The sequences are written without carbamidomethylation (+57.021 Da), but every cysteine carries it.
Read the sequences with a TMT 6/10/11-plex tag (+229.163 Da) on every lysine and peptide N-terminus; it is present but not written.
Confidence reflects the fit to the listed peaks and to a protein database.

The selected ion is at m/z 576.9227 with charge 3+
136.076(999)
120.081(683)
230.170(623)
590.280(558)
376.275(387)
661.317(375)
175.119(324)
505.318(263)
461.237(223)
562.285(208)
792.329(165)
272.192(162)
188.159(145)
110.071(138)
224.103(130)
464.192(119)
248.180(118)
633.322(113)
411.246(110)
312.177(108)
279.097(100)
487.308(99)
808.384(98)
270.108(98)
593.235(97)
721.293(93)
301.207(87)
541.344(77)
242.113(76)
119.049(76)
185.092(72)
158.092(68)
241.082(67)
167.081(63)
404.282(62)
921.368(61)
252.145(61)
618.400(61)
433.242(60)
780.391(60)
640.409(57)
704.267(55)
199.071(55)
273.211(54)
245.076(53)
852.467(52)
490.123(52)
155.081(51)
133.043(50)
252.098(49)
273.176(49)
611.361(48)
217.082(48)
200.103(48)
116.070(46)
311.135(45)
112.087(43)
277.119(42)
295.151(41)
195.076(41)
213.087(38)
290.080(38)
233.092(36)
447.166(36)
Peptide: ACEAFEAQECER
Assignment confidence: 0.99
Elemental formula: C67[13C]4H110N19[15N]O26S2
Theoretical neutral mass: 1727.7446 Da
Mass error: +1.0 ppm
Share of listed intensity explained: 49%
Cleavages seen: 10 of 11
Source protein: Proline-serine-threonine phosphatase-interacting protein 2 (PSTPIP2, Q9H939)
Taxon: Homo sapiens
Observed mass: 1727.746 Da
Stretches of unproven order: C10-E11
Fragment matches:
mz,ion
175.119,y1
464.192,y3
593.235,y4
721.293,y5
792.329,y6
921.368,y7
301.207,b1
461.237,b2
590.280,b3
661.317,b4
808.384,b5
158.092,y1-NH3
447.166,y3-NH3
704.267,y5-NH3
273.211,a1
433.242,a2
562.285,a3
633.322,a4
780.391,a5
112.087,imm R-NH3
120.081,imm F
133.043,imm C(cam)
230.170,cleaved tag

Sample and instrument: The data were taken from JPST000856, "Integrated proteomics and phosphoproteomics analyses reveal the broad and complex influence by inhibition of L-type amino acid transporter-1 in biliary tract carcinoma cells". The biological source of the sample is Homo sapiens. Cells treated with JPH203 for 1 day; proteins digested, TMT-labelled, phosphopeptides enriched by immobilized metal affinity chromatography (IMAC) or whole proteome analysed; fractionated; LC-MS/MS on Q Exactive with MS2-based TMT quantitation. Recorded for this sample: strain: KKU-213; material: biliary tract cancer cells; extract: whole proteome. Cleaved with trypsin. For these measurements the instrument was Q Exactive.